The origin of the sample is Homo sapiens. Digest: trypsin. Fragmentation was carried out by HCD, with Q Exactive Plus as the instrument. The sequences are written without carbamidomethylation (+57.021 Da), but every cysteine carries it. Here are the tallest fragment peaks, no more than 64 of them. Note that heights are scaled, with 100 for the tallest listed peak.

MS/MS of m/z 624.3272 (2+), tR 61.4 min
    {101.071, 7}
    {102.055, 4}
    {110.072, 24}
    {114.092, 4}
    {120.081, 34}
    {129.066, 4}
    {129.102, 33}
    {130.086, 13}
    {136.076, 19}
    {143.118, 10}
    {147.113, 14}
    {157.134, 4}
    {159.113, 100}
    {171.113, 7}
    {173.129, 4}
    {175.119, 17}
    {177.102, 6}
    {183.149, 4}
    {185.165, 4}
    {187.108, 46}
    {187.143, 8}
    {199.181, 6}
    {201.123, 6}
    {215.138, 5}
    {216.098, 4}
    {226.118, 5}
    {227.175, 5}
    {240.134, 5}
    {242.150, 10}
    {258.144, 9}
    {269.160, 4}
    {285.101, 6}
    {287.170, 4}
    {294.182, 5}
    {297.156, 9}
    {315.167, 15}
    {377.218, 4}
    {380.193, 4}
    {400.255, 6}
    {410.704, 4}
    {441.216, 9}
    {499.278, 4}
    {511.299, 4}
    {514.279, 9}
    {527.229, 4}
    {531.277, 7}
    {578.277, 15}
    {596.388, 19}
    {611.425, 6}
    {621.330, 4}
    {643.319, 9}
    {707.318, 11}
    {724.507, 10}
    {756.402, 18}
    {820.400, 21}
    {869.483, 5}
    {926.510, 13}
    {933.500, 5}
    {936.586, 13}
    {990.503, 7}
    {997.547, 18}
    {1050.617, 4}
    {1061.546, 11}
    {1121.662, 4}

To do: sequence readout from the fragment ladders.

With m/z 624.3272 and charge 2+, the precursor has a neutral mass of 1246.640 Da.

Beginning at water plus a proton (19.018), read the y ions from the C-terminus:
y1 147.113: +128.095 = K
y2 294.182: +147.069 = F
y3 441.216: +147.034 = M(+15.99)
y4 578.277: +137.061 = H
y5 707.318: +129.041 = E
y6 820.400: +113.082 = L/I
y8 990.503: +170.103 = a mass that would fit A + V, or G + L/I
y9 1061.546: +71.043 = A
Taking the last y ion from MH+ leaves 186.10 = a mass that would fit S + V

b ladder as read from the N-terminus, with a proton (1.007) as the base:
b2 187.108: +186.101 = a mass that would fit S + V
b3 258.144: +71.036 = A
b4 315.167: +57.023 = G

The complement of y 820.400 lies 113.09 from b 315.167: L/I

What the steps support is [gap 186.101]AGLLEHM[+15.9949]FK; they leave the rest open. Leu and Ile weigh the same, so both are written L.

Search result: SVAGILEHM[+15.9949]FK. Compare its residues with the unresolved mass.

SV weighs 186.100, for the gap of 186.101.
Calculated mass 1246.638 Da; observed 1246.640 Da.

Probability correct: 99%
Interpreted peaks:
- int(AG-CO), 101.071
- E immonium, 102.055
- H immonium, 110.072
- F immonium, 120.081
- int(AG), 129.066
- y1-H2O, 129.102
- y1-NH3, 130.086
- int(VA-CO), 143.118
- y1, 147.113
- a2, 159.113
- int(VA), 171.113
- b2, 187.108
- int(IL-CO), 199.181
- int(IL), 227.175
- b3-H2O, 240.134
- int(AGI), 242.150
- b3, 258.144
- int(HM[+15.9949]), 285.101
- a4, 287.170
- y2, 294.182
- b4-H2O, 297.156
- b4, 315.167
- y3-CH4SO, 377.218
- int(LEH), 380.193
- y6++, 410.704
- y3, 441.216
- y9-CH4SO++, 499.278
- y4-CH4SO, 514.279
- int(LEHM[+15.9949]), 527.229
- y9++, 531.277
- y4, 578.277
- y5-CH4SO, 643.319
- y5, 707.318
- y6-CH4SO, 756.402
- y6, 820.400
- y7-CH4SO, 869.483
- y8-CH4SO, 926.510
- y8, 990.503
- y9-CH4SO, 997.547
- y9, 1061.546